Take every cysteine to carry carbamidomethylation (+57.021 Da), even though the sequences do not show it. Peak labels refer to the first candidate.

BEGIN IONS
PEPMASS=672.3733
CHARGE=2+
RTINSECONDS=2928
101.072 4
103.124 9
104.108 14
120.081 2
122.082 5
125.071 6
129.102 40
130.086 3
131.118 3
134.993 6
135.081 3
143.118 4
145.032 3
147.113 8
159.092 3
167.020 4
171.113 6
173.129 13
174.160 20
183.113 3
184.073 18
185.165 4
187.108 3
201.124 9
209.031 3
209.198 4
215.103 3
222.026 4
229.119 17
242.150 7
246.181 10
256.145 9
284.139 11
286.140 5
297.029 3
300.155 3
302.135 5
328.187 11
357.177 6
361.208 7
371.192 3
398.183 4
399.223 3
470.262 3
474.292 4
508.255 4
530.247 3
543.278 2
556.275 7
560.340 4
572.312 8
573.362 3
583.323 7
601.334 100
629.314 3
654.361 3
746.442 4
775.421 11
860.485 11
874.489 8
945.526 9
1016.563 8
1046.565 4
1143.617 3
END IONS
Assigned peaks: 147.113 = y1+ +K | 246.181 = y2+ +V | 361.208 = y3+ +D | 474.292 = y4+ +I | 573.362 = y5+ +V | 775.421 = y7+ +SD | 874.489 = y8+ +V | 945.526 = y9+ +A | 1016.563 = y10+ +A | 229.119 = b2+ +LD | 328.187 = b3+ +V | 399.223 = b4+ +A | 470.262 = b5+ +A | 129.102 = y1-H2O+ | 130.086 = y1-NH3+ | 201.124 = a2+ | 242.150 = internal VAA | 286.140 = internal DVA | 302.135 = internal VSD | 357.177 = internal DVAA
ID: LDVAAVSDVIDVK - very strong
PTMs: none | Chemical formula: C59H102N14O21 | Explained intensity: 34% | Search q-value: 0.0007 | Precursor neutral mass: 1342.732 Da

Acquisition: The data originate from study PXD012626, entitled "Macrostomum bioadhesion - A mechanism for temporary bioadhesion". Sample: Macrostomum lignano. Conditions of this sample: strain: DV1. Protease used: trypsin. Mass spectrometer: Q Exactive. Fragmentation method: HCD.